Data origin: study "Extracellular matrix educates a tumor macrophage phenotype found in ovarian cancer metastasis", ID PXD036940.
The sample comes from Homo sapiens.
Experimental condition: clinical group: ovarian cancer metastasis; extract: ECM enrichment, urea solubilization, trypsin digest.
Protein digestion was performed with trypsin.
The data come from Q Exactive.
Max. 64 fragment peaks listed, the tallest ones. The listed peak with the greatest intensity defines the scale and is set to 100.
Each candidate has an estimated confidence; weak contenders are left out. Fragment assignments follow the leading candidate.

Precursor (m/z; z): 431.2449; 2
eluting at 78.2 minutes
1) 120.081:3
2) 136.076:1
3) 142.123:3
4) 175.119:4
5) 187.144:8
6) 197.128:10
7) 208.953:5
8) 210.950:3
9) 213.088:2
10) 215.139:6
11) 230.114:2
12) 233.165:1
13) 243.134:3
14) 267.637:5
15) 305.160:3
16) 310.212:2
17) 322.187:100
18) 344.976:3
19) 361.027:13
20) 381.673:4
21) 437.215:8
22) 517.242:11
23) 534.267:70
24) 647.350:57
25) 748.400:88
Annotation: imm. F = 120.081, y1 = 175.119, a2 = 187.144, b2-H2O = 197.128, internal PD = 213.088, b2 = 215.139, y4 2+ = 267.637, y2-NH3 = 305.160, b3-H2O = 310.212, y2 = 322.187, y3 = 437.215, y4-NH3 = 517.242, y4 = 534.267, y5 = 647.350, y6 = 748.400
Rank 1: ITLPDFR
Assignment confidence: very high
Mods: none; Theoretical neutral mass: 860.4756 Da; Backbone bonds with an ion: 6 of 6; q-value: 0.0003; Organism: Homo sapiens; Neutral mass: 860.475 Da